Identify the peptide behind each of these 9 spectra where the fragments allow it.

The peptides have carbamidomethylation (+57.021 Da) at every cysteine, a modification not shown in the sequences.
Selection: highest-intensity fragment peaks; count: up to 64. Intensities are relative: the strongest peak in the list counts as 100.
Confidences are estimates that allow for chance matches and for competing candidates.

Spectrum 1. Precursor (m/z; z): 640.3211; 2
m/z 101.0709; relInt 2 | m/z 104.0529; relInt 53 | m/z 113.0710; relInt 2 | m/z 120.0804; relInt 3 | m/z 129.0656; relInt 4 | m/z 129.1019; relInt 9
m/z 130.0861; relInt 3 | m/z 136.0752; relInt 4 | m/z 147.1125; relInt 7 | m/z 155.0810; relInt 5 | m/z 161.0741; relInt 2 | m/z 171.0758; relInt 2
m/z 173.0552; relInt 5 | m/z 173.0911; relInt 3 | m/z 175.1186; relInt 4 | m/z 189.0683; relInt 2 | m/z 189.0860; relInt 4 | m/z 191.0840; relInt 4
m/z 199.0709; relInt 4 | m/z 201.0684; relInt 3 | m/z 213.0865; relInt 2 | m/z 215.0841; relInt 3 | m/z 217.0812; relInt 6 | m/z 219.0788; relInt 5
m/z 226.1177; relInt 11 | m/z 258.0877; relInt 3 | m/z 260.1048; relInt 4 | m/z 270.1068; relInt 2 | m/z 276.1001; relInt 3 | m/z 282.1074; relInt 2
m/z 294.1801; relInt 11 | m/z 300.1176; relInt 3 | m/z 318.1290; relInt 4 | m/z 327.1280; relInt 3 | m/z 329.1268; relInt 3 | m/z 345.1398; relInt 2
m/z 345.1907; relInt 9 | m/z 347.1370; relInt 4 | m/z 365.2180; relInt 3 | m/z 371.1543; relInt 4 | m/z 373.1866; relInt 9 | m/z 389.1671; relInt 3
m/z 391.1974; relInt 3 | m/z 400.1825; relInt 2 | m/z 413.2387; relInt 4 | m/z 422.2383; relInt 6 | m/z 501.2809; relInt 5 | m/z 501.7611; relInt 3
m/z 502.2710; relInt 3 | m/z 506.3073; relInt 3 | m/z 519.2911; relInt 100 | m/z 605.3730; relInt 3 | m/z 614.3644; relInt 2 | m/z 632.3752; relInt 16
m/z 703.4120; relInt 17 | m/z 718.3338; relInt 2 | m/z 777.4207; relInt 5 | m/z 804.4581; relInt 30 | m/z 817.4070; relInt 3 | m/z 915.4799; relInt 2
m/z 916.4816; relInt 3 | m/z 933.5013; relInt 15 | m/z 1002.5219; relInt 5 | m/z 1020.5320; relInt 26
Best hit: AGMSETALPGAFK (confidence 99%)
PTMs: none; Backbone bonds with an ion: 11 of 12; From protein: Myosin-9 (MYH9, P35579); Precursor neutral mass: 1278.628 Da; Peptide ends: one end was not made by the enzyme; Residues whose order the peaks leave open: A1-G2
Peak annotations:
a2: 101.0709
Imm-M: 104.0529
Imm-F: 120.0804
b2: 129.0656
y1-H2O: 129.1019
y1-NH3: 130.0861
y1: 147.1125
internal PG: 155.0810
internal GM-CO: 161.0741
internal TA: 173.0911
internal GM: 189.0683
internal SE-CO: 189.0860
internal MS-CO: 191.0840
internal SE-H2O: 199.0709
internal MS-H2O: 201.0684
internal SE: 217.0812
internal MS: 219.0788
internal PGA: 226.1177
internal GMS-H2O: 258.0877
b3: 260.1048
internal GMS: 276.1001
y2: 294.1801
internal SET-H2O: 300.1176
internal SET: 318.1290
b4-H2O: 329.1268
b4: 347.1370
y3: 365.2180
internal PGAF: 373.1866
internal SETA: 389.1671
y4: 422.2383
y10-H2O++: 501.7611
y5: 519.2911
y6: 632.3752
y7: 703.4120
y8: 804.4581
y9-NH3: 916.4816
y9: 933.5013
y10-H2O: 1002.5219
y10: 1020.5320

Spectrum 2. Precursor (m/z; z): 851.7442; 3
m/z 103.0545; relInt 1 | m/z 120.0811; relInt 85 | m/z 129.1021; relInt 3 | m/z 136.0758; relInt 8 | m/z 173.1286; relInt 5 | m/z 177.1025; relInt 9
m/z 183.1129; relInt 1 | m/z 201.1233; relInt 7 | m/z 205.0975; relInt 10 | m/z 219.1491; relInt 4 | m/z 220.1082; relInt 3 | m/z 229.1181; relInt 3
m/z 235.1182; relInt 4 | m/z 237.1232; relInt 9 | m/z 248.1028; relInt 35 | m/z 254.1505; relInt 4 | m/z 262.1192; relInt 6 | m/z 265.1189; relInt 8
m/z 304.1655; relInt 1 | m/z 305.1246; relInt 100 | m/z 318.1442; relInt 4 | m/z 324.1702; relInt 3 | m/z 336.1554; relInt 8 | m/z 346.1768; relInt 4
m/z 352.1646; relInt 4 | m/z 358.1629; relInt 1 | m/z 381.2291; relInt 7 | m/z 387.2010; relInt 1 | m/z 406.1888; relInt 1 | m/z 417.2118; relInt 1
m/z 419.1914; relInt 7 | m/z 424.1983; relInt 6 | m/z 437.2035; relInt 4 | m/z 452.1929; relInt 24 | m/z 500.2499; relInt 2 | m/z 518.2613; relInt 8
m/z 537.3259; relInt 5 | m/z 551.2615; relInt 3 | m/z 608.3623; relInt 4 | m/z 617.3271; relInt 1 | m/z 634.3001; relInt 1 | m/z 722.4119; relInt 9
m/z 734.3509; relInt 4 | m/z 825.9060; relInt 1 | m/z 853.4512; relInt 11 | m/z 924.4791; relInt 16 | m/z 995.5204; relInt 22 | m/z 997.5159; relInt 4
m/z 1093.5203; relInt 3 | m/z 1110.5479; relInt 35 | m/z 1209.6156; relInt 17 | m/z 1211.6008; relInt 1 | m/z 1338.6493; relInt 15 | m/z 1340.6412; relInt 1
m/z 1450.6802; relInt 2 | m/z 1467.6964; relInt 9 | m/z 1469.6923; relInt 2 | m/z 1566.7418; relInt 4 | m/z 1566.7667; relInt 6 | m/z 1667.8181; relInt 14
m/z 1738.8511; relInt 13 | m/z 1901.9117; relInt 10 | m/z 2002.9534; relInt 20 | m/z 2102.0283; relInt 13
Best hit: (+43.01)-GFGFVTYATVEEVDAAMNARPHK (confidence 85%); or other (confidence 15%)
PTMs: carbamylation on the N-terminus; Backbone bonds with an ion: 18 of 22; Precursor neutral mass: 2552.211 Da; Residues whose order the peaks leave open: G1-F2, R20-K23
Peak annotations:
Imm-F: 120.0811
y1-H2O: 129.1021
Imm-Y: 136.0758
internal VT-CO: 173.1286
internal FG-CO: 177.1025
internal VT-H2O: 183.1129
internal VT: 201.1233
internal FG: 205.0975
a2: 220.1082
internal VE: 229.1181
internal PH: 235.1182
internal TY-CO: 237.1232
b2: 248.1028
internal TY: 265.1189
internal GFV: 304.1655
b3: 305.1246
internal TYA-H2O: 318.1442
internal TYA: 336.1554
internal FGF: 352.1646
internal VEE: 358.1629
a4: 424.1983
internal TYAT: 437.2035
b4: 452.1929
y4: 537.3259
b5: 551.2615
y5: 608.3623
b6-H2O: 634.3001
y6: 722.4119
y13++: 734.3509
y15-NH3++: 825.9060
y7: 853.4512
y8: 924.4791
y9: 995.5204
y10-NH3: 1093.5203
y10: 1110.5479
y11: 1209.6156
y12: 1338.6493
y13-NH3: 1450.6802
y13: 1467.6964
y14: 1566.7667
y15: 1667.8181
y16: 1738.8511
y17: 1901.9117
y18: 2002.9534
y19: 2102.0283

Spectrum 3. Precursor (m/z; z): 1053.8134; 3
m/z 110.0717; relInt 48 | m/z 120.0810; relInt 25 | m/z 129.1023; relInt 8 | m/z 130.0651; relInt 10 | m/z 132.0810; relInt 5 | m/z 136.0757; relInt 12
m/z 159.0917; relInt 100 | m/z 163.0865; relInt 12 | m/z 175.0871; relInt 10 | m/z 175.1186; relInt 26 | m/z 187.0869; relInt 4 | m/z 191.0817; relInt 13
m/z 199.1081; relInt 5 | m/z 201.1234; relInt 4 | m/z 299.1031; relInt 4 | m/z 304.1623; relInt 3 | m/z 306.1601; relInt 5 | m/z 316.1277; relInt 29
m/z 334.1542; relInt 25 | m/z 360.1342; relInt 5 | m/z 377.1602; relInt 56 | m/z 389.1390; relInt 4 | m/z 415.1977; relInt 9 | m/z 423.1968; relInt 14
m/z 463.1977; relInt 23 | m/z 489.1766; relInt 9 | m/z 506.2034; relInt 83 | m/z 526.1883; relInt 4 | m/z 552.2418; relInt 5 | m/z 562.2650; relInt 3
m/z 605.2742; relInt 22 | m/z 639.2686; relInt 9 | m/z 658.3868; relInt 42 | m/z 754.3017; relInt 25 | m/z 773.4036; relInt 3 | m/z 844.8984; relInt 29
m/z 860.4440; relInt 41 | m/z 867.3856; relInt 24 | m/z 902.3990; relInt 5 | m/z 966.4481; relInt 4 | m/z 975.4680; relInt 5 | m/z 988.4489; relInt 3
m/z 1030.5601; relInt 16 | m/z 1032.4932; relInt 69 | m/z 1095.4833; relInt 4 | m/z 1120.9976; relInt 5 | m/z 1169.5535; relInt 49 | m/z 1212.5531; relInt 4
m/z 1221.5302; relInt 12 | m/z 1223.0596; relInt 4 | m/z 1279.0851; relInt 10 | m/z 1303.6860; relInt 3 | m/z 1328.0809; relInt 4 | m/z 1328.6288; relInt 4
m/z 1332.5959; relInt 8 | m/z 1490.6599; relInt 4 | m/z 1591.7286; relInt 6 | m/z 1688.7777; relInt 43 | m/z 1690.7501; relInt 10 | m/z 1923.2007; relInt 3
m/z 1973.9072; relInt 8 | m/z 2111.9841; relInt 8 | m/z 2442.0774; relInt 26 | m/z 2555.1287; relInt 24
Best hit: (+43.01)-FWEVISDEHGIDPTGTYHGDSDLQLER (confidence 90%)
PTMs: carbamylation on the N-terminus; Backbone bonds with an ion: 19 of 26; Precursor neutral mass: 3158.418 Da; Residues whose order the peaks leave open: S6-H9, G10-I11, G15-T16, L23-L25
Peak annotations:
Imm-H: 110.0717
Imm-F: 120.0810
Imm-Y: 136.0757
Imm-W: 159.0917
a1: 163.0865
y1: 175.1186
b1: 191.0817
internal PT: 199.1081
internal IS: 201.1234
y2: 304.1623
internal WE: 316.1277
b2: 377.1602
internal WEV: 415.1977
internal HGID: 423.1968
b3: 506.2034
b4: 605.2742
y5: 658.3868
y6: 773.4036
y15++: 844.8984
y7: 860.4440
y16++: 902.3990
y8: 975.4680
y9: 1032.4932
y10: 1169.5535
y22-H2O++: 1212.5531
y22++: 1221.5302
y11: 1332.5959
y13: 1490.6599
y14: 1591.7286
y15: 1688.7777
y18: 1973.9072
y22: 2442.0774
y23: 2555.1287

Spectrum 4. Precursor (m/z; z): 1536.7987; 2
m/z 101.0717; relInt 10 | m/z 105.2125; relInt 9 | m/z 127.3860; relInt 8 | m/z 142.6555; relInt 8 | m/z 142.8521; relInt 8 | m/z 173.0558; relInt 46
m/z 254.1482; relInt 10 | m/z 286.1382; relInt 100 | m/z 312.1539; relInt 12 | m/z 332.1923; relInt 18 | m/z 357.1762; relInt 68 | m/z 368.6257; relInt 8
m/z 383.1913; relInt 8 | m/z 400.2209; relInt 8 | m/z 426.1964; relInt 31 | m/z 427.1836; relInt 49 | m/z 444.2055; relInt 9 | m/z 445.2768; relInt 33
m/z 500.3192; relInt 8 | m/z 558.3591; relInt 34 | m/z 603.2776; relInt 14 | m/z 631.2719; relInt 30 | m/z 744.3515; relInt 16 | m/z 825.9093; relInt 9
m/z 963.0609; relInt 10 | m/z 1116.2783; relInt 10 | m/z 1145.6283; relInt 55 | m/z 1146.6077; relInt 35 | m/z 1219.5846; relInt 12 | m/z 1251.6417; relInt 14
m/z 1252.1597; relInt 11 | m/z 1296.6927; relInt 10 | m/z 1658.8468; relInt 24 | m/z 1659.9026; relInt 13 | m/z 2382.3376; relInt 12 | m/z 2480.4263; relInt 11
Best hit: (+43.01)-ELASQPDVDGFLVGGASLKPEFVDIINAK (confidence 40%); or other (confidence 60%)
Precursor neutral mass: 3071.583 Da
Peak annotations:
Imm-Q: 101.0717
b1: 173.0558
b2: 286.1382
internal PDV: 312.1539
y3: 332.1923
b3: 357.1762
internal LASQ: 400.2209
b4-H2O: 426.1964
internal PDVD: 427.1836
b4: 444.2055
y4: 445.2768
y5: 558.3591
internal PDVDGF: 631.2719
y10: 1145.6283

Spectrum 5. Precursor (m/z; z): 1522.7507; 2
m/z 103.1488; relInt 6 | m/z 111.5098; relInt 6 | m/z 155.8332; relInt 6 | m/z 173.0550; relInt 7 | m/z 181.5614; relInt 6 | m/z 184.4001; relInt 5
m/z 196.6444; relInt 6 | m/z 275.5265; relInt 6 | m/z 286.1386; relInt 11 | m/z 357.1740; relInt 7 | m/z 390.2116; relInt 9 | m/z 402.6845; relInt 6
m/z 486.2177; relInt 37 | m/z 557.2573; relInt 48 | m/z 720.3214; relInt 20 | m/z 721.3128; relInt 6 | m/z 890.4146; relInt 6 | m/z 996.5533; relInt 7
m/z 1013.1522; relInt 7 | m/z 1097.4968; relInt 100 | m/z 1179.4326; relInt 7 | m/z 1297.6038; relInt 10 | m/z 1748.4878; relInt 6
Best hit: (+43.01)-EIAEAYLGYPVTNAVITVPAYFNDSQR (confidence 40%); or other (confidence 60%)
Precursor neutral mass: 3043.487 Da
Peak annotations:
b1: 173.0550
b2: 286.1386
b3: 357.1740
y3: 390.2116
b4: 486.2177
b5: 557.2573
b6: 720.3214
b8: 890.4146
y9: 1097.4968
y11: 1297.6038

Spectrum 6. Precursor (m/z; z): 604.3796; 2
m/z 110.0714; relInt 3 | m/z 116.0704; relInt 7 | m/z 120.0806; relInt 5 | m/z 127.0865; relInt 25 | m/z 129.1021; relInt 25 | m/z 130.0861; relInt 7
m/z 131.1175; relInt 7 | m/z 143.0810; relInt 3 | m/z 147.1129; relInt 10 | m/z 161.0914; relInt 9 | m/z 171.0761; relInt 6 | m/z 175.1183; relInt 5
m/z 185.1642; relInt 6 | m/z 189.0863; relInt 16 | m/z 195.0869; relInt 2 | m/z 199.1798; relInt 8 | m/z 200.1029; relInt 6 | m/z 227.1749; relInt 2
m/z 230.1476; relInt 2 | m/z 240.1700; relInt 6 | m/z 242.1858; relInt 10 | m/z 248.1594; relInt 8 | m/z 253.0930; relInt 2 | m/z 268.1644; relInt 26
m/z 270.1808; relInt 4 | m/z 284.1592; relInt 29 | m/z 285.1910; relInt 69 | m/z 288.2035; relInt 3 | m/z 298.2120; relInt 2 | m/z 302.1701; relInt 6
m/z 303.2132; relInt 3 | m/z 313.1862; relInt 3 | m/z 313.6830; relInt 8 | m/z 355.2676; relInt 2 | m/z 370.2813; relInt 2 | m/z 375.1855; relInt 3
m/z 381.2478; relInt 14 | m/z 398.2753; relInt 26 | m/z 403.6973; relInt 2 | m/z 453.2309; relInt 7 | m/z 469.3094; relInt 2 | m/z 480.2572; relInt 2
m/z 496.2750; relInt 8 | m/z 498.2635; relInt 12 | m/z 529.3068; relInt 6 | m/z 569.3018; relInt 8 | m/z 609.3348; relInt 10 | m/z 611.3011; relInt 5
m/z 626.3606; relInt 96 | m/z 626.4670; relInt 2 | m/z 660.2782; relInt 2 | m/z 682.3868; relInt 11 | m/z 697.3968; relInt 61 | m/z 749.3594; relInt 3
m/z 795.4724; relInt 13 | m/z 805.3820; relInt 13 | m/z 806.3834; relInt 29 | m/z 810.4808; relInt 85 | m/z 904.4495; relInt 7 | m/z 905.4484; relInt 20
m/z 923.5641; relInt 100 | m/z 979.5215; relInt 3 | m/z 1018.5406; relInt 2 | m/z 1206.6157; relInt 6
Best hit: (+43.01)-IKIIAPPERK (confidence 45%); or IK(+43.01)IIAPPERK (confidence 40%)
Localization is not certain.
Precursor neutral mass: 1206.745 Da
Peak annotations under the best match:
a1: 129.1021
y1-NH3: 130.0861
y1: 147.1129
internal II-CO: 199.1798
internal II: 227.1749
internal KI: 242.1858
b2-NH3: 268.1644
b2: 285.1910
internal IIA: 298.2120
y2: 303.2132
y5++: 313.6830
internal KII: 355.2676
a3: 370.2813
b3-NH3: 381.2478
b3: 398.2753
internal PPER: 480.2572
y4: 529.3068
y5-NH3: 609.3348
y5: 626.3606
y6: 697.3968
y7: 810.4808
y8: 923.5641

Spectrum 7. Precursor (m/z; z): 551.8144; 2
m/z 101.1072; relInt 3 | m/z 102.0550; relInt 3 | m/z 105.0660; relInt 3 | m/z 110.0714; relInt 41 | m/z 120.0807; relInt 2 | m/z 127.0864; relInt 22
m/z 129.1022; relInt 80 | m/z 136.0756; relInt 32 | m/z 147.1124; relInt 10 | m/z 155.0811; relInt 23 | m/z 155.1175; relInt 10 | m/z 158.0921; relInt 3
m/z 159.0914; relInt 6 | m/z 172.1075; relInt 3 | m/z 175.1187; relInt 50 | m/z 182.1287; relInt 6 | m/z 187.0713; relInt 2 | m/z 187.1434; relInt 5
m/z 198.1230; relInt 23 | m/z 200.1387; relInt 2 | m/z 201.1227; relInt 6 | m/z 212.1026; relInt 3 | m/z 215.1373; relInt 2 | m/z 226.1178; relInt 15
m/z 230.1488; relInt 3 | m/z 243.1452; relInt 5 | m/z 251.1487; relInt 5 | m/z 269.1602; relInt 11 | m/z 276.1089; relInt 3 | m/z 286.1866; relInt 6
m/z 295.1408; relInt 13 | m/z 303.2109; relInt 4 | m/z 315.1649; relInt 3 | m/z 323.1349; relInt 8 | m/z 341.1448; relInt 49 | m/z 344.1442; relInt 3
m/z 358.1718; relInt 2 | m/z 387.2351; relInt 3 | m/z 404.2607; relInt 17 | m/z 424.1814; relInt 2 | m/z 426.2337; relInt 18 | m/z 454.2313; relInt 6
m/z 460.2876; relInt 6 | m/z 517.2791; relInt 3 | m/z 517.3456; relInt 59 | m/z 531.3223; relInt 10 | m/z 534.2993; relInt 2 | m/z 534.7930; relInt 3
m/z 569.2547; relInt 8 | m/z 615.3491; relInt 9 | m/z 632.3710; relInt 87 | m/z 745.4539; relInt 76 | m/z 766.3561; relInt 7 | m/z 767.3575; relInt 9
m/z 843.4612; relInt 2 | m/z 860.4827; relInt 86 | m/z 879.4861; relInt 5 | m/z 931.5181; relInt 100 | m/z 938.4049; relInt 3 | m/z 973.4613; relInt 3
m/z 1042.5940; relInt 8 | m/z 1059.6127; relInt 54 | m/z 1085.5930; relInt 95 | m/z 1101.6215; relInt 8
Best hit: (+43.01)-KADIDLTKR (confidence 85%); or other (confidence 15%)
PTMs: carbamylation on the N-terminus; Backbone bonds with an ion: 8 of 8; From protein: Small ribosomal subunit protein uS13 (RPS18, P62269); Precursor neutral mass: 1101.614 Da; Residues whose order the peaks leave open: none
Peak annotations:
Imm-K: 101.1072
y1-NH3: 158.0921
b1: 172.1075
y1: 175.1187
internal AD: 187.0713
internal LT-CO: 187.1434
internal LT: 215.1373
b2-NH3: 226.1178
internal TK: 230.1488
b2: 243.1452
y2-NH3: 286.1866
y2: 303.2109
b3-NH3: 341.1448
internal DID: 344.1442
b3: 358.1718
y3-NH3: 387.2351
y3: 404.2607
b4-NH3: 454.2313
y4: 517.3456
b5-NH3: 569.2547
y5-NH3: 615.3491
y5: 632.3710
y6: 745.4539
y7-NH3: 843.4612
y7: 860.4827
y8: 931.5181

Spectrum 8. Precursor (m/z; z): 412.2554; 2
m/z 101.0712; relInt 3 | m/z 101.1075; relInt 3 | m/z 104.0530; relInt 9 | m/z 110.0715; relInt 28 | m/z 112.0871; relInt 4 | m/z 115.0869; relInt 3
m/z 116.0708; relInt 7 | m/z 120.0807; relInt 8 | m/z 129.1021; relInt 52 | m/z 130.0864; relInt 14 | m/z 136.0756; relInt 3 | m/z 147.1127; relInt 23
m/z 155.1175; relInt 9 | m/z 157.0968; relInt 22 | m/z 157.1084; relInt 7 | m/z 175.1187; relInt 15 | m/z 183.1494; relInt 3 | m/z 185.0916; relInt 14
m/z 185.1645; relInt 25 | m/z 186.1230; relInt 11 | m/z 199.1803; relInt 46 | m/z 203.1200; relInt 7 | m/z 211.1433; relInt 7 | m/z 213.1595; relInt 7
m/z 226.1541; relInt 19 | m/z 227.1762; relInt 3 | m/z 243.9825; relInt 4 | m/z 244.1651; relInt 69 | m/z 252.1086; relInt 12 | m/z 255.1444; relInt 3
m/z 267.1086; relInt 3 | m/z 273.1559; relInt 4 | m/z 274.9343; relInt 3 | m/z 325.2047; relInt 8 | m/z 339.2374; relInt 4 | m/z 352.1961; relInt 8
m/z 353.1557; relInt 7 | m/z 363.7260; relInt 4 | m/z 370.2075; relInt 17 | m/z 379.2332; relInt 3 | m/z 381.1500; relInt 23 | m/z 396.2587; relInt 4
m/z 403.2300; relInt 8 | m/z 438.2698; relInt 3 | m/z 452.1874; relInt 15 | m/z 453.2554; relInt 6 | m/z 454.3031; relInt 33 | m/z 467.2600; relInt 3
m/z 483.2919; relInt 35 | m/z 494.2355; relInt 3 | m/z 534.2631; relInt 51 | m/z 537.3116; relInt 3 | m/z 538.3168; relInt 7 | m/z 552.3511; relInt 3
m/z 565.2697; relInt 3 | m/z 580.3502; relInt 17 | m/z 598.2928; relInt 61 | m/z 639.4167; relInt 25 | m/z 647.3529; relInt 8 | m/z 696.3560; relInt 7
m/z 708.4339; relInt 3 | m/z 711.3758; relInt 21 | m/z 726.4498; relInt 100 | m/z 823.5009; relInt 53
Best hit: PSGKPLPK (confidence 99%)
PTMs: none; Backbone bonds with an ion: 6 of 7; From protein: Protein DEK (DEK, P35659); Precursor neutral mass: 822.496 Da; Residues whose order the peaks leave open: G3-K4
Peak annotations:
Imm-K: 101.1075
y1-H2O: 129.1021
y1-NH3: 130.0864
y1: 147.1127
a2: 157.0968
b2: 185.0916
y2-H2O: 226.1541
y2: 244.1651
internal SGK-H2O: 255.1444
internal SGK: 273.1559
y3-H2O: 339.2374
b4-H2O: 352.1961
y7++: 363.7260
b4: 370.2075
internal GKPL: 396.2587
y4: 454.3031
b5: 467.2600
y6: 639.4167
y7-H2O: 708.4339
y7: 726.4498
parent: 823.5009

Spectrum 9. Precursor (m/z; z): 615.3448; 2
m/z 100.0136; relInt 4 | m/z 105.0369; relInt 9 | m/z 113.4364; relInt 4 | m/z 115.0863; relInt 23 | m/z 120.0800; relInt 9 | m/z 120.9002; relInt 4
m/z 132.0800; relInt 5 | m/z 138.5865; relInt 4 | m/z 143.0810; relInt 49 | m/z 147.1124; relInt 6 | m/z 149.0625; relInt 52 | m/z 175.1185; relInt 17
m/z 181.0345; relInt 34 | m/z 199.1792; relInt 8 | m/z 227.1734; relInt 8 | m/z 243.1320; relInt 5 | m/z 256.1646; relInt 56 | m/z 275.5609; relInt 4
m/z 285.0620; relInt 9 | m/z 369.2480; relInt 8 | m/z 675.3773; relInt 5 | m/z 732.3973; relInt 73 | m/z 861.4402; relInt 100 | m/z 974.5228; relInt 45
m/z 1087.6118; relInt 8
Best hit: (+43.01)-VLIEGSINSVR (confidence 85%); or other (confidence 15%)
PTMs: carbamylation on the N-terminus; Backbone bonds with an ion: 6 of 10; From protein: Actin-related protein 2/3 complex subunit 4 (ARPC4, P59998); Precursor neutral mass: 1228.675 Da; Residues whose order the peaks leave open: S6-V10
Peak annotations:
a1: 115.0863
b1: 143.0810
y1: 175.1185
internal LI-CO: 199.1792
internal LI: 227.1734
internal IE: 243.1320
b2: 256.1646
b3: 369.2480
y6: 675.3773
y7: 732.3973
y8: 861.4402
y9: 974.5228
y10: 1087.6118

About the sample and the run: The sample was sourced from Homo sapiens. Affinity-based chemoproteomics was used to find protein targets of the G9a/GLP inhibitor UNC0638 and its inactive control UNC0737. A biotinylated UNC0638 analogue on streptavidin beads enriched binders from MCF7 or PBMC lysates pre-incubated with DMSO, UNC0638 or UNC0737 as competitors. The proteins had been digested by trypsin. MS/MS acquired on Q Exactive. Charge deconvolution was applied to those fragments whose charge was readable.